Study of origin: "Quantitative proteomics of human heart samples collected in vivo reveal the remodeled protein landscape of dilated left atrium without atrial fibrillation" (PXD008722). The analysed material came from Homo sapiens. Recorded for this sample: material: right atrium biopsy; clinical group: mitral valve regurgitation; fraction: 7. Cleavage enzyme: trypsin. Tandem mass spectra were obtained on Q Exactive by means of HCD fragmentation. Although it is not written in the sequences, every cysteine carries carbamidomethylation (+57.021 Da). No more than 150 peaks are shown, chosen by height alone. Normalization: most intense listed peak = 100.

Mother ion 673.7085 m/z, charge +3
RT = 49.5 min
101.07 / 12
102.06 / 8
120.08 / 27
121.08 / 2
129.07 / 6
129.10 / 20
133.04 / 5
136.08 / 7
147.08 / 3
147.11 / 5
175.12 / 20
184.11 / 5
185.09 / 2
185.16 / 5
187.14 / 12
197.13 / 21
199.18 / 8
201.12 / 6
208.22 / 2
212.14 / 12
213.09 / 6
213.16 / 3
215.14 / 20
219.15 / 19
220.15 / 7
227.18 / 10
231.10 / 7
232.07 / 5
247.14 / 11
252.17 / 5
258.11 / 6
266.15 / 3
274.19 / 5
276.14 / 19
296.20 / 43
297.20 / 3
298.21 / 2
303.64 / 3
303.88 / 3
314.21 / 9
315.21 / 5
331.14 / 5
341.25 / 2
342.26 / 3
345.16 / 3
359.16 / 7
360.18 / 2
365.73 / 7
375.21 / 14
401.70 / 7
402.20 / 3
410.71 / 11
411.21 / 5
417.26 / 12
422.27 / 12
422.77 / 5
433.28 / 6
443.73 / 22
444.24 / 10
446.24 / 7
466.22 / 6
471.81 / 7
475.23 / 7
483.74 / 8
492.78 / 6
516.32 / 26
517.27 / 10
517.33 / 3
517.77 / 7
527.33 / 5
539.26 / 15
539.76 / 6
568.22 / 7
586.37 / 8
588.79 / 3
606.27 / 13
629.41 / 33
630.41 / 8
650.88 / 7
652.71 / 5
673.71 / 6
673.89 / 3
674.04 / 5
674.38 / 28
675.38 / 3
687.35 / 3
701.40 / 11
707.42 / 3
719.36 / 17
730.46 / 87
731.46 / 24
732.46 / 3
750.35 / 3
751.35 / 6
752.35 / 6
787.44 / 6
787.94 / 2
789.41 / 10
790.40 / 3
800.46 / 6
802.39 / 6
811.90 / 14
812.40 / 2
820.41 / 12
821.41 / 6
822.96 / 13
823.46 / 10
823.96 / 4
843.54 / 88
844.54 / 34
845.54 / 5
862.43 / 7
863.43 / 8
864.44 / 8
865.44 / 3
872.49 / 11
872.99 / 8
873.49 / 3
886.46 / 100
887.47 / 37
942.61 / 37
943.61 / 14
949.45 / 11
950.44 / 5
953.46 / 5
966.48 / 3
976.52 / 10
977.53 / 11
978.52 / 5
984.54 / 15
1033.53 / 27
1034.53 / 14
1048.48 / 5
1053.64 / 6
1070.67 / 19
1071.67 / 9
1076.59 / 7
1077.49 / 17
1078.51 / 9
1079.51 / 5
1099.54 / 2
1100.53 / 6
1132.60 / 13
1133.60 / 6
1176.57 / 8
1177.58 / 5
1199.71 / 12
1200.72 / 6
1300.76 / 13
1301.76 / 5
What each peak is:
| m/z | ion |
|---|---|
| 101.07 | imm Q |
| 102.06 | imm E |
| 133.04 | imm C(cam) |
| 175.12 | y(1) |
| 185.16 | int. VL-CO |
| 187.14 | int. IT-CO |
| 197.13 | int. IT-H2O |
| 212.14 | b(2)-CH4SO |
| 213.09 | int. TE-H2O |
| 213.16 | int. VL |
| 215.14 | int. IT |
| 231.10 | int. TE |
| 232.07 | int. AC |
| 258.11 | int. EQ |
| 276.14 | b(2) |
| 296.20 | int. VLT-H2O |
| 297.20 | int. VLT-H2O iso1 |
| 303.64 | b(5)++ |
| 314.21 | int. VLT |
| 331.14 | int. VAC |
| 345.16 | int. ACI |
| 359.16 | int. TEQ |
| 360.18 | b(6)++ |
| 365.73 | y(6)++ |
| 375.21 | b(3) |
| 401.70 | b(7)-H2O++ |
| 402.20 | b(7)-H2O++ iso1 |
| 410.71 | b(7)++ |
| 411.21 | b(7)++ iso1 |
| 417.26 | y(3) |
| 422.27 | y(7)++ |
| 422.77 | y(7)++ iso1 |
| 446.24 | b(4) |
| 466.22 | b(8)-H2O++ |
| 471.81 | y(8)++ |
| 475.23 | b(8)++ |
| 516.32 | y(4) |
| 517.33 | y(4) iso1 |
| 527.33 | y(9)-NH3++ |
| 539.26 | b(9)++ |
| 539.76 | b(9)++ iso1 |
| 588.79 | b(10)++ |
| 606.27 | b(5) |
| 629.41 | y(5) |
| 630.41 | y(5) iso1 |
| 650.88 | y(11)++ |
| 673.71 | precursor+++ |
| 674.04 | precursor+++ iso1 |
| 687.35 | b(12)-NH3++ |
| 707.42 | y(12)++ |
| 719.36 | b(6) |
| 730.46 | y(6) |
| 731.46 | y(6) iso1 |
| 732.46 | y(6) iso2 |
| 787.44 | y(13)++ |
| 787.94 | y(13)++ iso1 |
| 802.39 | b(7)-H2O |
| 820.41 | b(7) |
| 821.41 | b(7) iso1 |
| 822.96 | y(14)++ |
| 823.46 | y(14)++ iso1 |
| 823.96 | y(14)++ iso2 |
| 843.54 | y(7) |
| 844.54 | y(7) iso1 |
| 845.54 | y(7) iso2 |
| 872.49 | y(15)++ |
| 872.99 | y(15)++ iso1 |
| 873.49 | y(15)++ iso2 |
| 942.61 | y(8) |
| 943.61 | y(8) iso1 |
| 949.45 | b(8) |
| 1053.64 | y(9)-NH3 |
| 1070.67 | y(9) |
| 1071.67 | y(9) iso1 |
| 1176.57 | b(10) |
| 1177.58 | b(10) iso1 |
| 1199.71 | y(10) |
| 1200.72 | y(10) iso1 |
| 1300.76 | y(11) |
| 1301.76 | y(11) iso1 |
ID: M[Oxidation]KVACITEQVLTLVNKR, 0.99
Molecular formula: C86H155N25O26S2 | Calculated monoisotopic mass: 2018.1017 Da | Precursor error: +1.0 ppm | Explained intensity: 58% | Backbone bonds with an ion: 14 of 16 | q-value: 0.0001 | From protein: Dolichyl-diphosphooligosaccharide--protein glycosyltransferase subunit 1 (RPN1, P04843) | Taxon: Homo sapiens